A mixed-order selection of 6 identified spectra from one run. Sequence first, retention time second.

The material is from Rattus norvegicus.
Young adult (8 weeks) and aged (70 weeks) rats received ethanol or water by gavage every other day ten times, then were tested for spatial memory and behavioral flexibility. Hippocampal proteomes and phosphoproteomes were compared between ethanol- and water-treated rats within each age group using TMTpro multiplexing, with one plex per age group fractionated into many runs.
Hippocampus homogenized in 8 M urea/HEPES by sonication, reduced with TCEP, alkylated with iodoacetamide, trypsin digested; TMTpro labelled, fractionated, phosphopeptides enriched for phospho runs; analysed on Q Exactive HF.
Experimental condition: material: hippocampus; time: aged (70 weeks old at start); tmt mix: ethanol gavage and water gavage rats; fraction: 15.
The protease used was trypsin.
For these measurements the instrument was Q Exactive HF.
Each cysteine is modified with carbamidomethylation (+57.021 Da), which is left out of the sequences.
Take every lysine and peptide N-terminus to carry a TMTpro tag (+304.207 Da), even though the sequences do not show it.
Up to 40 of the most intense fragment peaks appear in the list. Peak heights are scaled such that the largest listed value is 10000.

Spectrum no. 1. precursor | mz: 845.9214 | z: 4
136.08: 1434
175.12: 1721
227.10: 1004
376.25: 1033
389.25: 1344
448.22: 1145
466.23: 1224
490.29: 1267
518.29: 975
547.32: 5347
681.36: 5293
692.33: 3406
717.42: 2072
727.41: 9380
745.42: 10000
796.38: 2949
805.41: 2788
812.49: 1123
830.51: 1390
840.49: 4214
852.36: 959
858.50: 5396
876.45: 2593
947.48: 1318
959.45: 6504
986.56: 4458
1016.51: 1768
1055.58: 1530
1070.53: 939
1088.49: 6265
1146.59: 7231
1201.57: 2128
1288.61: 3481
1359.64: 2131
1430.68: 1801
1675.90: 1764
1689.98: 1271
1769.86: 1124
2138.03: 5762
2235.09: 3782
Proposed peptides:
- AGGGPTLQCPPPSSPEIAASLEYDYETIR (99%)
Marked peaks:
136.08: 1434 = imm(Y)
175.12: 1721 = y1
227.10: 1004 = int PE
376.25: 1033 = b1
389.25: 1344 = y3
448.22: 1145 = ?
466.23: 1224 = int PPPSS
490.29: 1267 = b3
518.29: 975 = y4
547.32: 5347 = b4
681.36: 5293 = y5
692.33: 3406 = ?
717.42: 2072 = a6
727.41: 9380 = b6-18
745.42: 10000 = b6
796.38: 2949 = y6
805.41: 2788 = ?
812.49: 1123 = ?
830.51: 1390 = a7
840.49: 4214 = b7-18
852.36: 959 = ?
858.50: 5396 = b7
876.45: 2593 = ?
947.48: 1318 = ?
959.45: 6504 = y7
986.56: 4458 = b8
1016.51: 1768 = ?
1055.58: 1530 = ?
1070.53: 939 = ?
1088.49: 6265 = y8
1146.59: 7231 = b9
1201.57: 2128 = y9
1288.61: 3481 = y10
1359.64: 2131 = y11
1430.68: 1801 = y12
1675.90: 1764 = ?
1689.98: 1271 = ?
1769.86: 1124 = y15
2138.03: 5762 = y19
2235.09: 3782 = y20
RT (min): 87.8

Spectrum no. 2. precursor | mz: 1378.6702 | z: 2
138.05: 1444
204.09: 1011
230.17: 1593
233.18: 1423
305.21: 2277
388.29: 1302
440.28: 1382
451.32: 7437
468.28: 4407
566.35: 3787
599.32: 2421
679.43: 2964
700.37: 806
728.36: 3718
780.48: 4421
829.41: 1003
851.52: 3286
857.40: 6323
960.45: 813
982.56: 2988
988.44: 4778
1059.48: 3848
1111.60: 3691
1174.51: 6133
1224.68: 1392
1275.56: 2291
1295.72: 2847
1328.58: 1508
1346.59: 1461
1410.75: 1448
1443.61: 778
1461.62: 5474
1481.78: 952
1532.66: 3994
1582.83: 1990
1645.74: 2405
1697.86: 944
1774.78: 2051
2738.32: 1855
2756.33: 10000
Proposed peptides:
- YMEEMADTADAIEMATLDK (99%)
Marked peaks:
138.05: 1444 = ?
204.09: 1011 = ?
230.17: 1593 = ?
233.18: 1423 = ?
305.21: 2277 = intact tag
388.29: 1302 = ?
440.28: 1382 = a1
451.32: 7437 = y1
468.28: 4407 = b1
566.35: 3787 = y2
599.32: 2421 = b2
679.43: 2964 = y3
700.37: 806 = a3
728.36: 3718 = b3
780.48: 4421 = y4
829.41: 1003 = a4
851.52: 3286 = y5
857.40: 6323 = b4
960.45: 813 = a5
982.56: 2988 = y6
988.44: 4778 = b5
1059.48: 3848 = b6
1111.60: 3691 = y7
1174.51: 6133 = b7
1224.68: 1392 = y8
1275.56: 2291 = b8
1295.72: 2847 = y9
1328.58: 1508 = b9-18
1346.59: 1461 = b9
1410.75: 1448 = y10
1443.61: 778 = b10-18
1461.62: 5474 = b10
1481.78: 952 = y11
1532.66: 3994 = b11
1582.83: 1990 = y12
1645.74: 2405 = b12
1697.86: 944 = y13
1774.78: 2051 = b13
2738.32: 1855 = ?
2756.33: 10000 = p
RT (min): 100.4

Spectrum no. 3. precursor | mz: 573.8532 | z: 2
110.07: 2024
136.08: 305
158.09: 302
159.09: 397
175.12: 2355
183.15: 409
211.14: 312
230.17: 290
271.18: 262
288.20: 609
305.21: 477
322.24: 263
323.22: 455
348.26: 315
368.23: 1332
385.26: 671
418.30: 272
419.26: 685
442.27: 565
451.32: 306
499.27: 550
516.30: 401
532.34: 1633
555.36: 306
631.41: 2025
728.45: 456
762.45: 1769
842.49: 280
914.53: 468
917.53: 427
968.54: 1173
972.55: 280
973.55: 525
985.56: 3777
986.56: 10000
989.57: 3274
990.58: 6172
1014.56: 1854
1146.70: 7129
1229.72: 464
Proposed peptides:
- NLVMPLR (99%)
Marked peaks:
110.07: 2024 = ?
136.08: 305 = ?
158.09: 302 = y1-17
159.09: 397 = ?
175.12: 2355 = y1
183.15: 409 = ?
211.14: 312 = ?
230.17: 290 = ?
271.18: 262 = y2-17
288.20: 609 = y2
305.21: 477 = intact tag
322.24: 263 = ?
323.22: 455 = ?
348.26: 315 = ?
368.23: 1332 = y3-17
385.26: 671 = y3
418.30: 272 = ?
419.26: 685 = b1
442.27: 565 = ?
451.32: 306 = ?
499.27: 550 = y4-17
516.30: 401 = y4
532.34: 1633 = b2
555.36: 306 = ?
631.41: 2025 = b3
728.45: 456 = y6
762.45: 1769 = b4
842.49: 280 = ?
914.53: 468 = ?
917.53: 427 = ?
968.54: 1173 = ?
972.55: 280 = ?
973.55: 525 = ?
985.56: 3777 = ?
986.56: 10000 = ?
989.57: 3274 = ?
990.58: 6172 = ?
1014.56: 1854 = ?
1146.70: 7129 = p
1229.72: 464 = ?
RT (min): 62.5

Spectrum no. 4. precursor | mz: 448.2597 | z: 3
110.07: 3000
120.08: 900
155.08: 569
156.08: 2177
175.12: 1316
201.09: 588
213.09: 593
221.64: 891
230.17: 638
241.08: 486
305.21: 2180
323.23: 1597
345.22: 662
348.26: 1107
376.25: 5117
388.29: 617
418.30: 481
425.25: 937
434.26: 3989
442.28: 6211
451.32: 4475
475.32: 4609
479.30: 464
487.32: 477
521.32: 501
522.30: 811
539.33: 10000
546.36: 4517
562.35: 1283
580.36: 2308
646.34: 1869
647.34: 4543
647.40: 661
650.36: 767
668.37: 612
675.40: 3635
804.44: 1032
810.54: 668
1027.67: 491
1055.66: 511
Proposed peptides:
- AVAEEPPGLR (99%)
Marked peaks:
110.07: 3000 = ?
120.08: 900 = ?
155.08: 569 = int PG
156.08: 2177 = ?
175.12: 1316 = y1
201.09: 588 = int AE
213.09: 593 = ?
221.64: 891 = y4^2
230.17: 638 = ?
241.08: 486 = ?
305.21: 2180 = intact tag
323.23: 1597 = ?
345.22: 662 = y3
348.26: 1107 = a1
376.25: 5117 = b1
388.29: 617 = ?
418.30: 481 = ?
425.25: 937 = y4-17
434.26: 3989 = ?
442.28: 6211 = y4
451.32: 4475 = ?
475.32: 4609 = b2
479.30: 464 = ?
487.32: 477 = ?
521.32: 501 = ?
522.30: 811 = y5-17
539.33: 10000 = y5
546.36: 4517 = b3
562.35: 1283 = ?
580.36: 2308 = ?
646.34: 1869 = ?
647.34: 4543 = ?
647.40: 661 = a4
650.36: 767 = y6-18
668.37: 612 = y6
675.40: 3635 = b4
804.44: 1032 = b5
810.54: 668 = ?
1027.67: 491 = ?
1055.66: 511 = ?
RT (min): 44.5

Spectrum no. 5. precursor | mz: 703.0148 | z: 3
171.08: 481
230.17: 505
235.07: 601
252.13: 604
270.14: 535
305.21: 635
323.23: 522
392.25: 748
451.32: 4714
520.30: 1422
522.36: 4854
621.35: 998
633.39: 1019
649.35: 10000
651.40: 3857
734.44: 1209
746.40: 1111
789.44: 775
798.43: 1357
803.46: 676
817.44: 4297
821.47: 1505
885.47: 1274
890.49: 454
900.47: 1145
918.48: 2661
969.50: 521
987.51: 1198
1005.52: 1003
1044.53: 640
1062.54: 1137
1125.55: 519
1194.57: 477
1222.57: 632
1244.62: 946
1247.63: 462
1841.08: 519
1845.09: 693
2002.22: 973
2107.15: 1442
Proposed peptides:
- SQEPATSGCSM(+15.99)EAK (99%)
Marked peaks:
171.08: 481 = ?
230.17: 505 = ?
235.07: 601 = int SM(+15.99)
252.13: 604 = int PAT-18
270.14: 535 = int PAT
305.21: 635 = intact tag
323.23: 522 = ?
392.25: 748 = b1
451.32: 4714 = y1
520.30: 1422 = b2
522.36: 4854 = y2
621.35: 998 = a3
633.39: 1019 = y3-18
649.35: 10000 = b3
651.40: 3857 = y3
734.44: 1209 = y4-64
746.40: 1111 = b4
789.44: 775 = a5
798.43: 1357 = y4
803.46: 676 = ?
817.44: 4297 = b5
821.47: 1505 = y5-64
885.47: 1274 = y5
890.49: 454 = a6
900.47: 1145 = b6-18
918.48: 2661 = b6
969.50: 521 = ?
987.51: 1198 = b7-18
1005.52: 1003 = b7
1044.53: 640 = b8-18
1062.54: 1137 = b8
1125.55: 519 = y8-64
1194.57: 477 = a9
1222.57: 632 = b9
1244.62: 946 = ?
1247.63: 462 = ?
1841.08: 519 = ?
1845.09: 693 = ?
2002.22: 973 = ?
2107.15: 1442 = ?
RT (min): 28.8

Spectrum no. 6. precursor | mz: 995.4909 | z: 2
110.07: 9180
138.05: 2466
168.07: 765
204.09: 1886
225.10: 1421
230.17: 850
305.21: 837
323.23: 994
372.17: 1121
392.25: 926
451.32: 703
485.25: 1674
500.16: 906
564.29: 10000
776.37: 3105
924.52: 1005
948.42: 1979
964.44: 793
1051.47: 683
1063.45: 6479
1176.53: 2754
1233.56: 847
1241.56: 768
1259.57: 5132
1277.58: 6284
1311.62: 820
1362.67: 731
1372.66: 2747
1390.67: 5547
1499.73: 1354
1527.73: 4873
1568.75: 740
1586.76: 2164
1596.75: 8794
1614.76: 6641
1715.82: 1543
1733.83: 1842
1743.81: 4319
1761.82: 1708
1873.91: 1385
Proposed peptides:
- SGDPDGDDLTLHSFLP (99%)
Marked peaks:
110.07: 9180 = imm(H)
138.05: 2466 = ?
168.07: 765 = ?
204.09: 1886 = ?
225.10: 1421 = int HS
230.17: 850 = ?
305.21: 837 = intact tag
323.23: 994 = ?
372.17: 1121 = int HSF
392.25: 926 = b1
451.32: 703 = ?
485.25: 1674 = int LHSF
500.16: 906 = int PDGDD
564.29: 10000 = b3
776.37: 3105 = b5
924.52: 1005 = ?
948.42: 1979 = b7
964.44: 793 = ?
1051.47: 683 = ?
1063.45: 6479 = b8
1176.53: 2754 = b9
1233.56: 847 = ?
1241.56: 768 = ?
1259.57: 5132 = b10-18
1277.58: 6284 = b10
1311.62: 820 = y12-18
1362.67: 731 = a11
1372.66: 2747 = b11-18
1390.67: 5547 = b11
1499.73: 1354 = a12
1527.73: 4873 = b12
1568.75: 740 = ?
1586.76: 2164 = a13
1596.75: 8794 = b13-18
1614.76: 6641 = b13
1715.82: 1543 = ?
1733.83: 1842 = a14
1743.81: 4319 = b14-18
1761.82: 1708 = b14
1873.91: 1385 = ?
RT (min): 88.2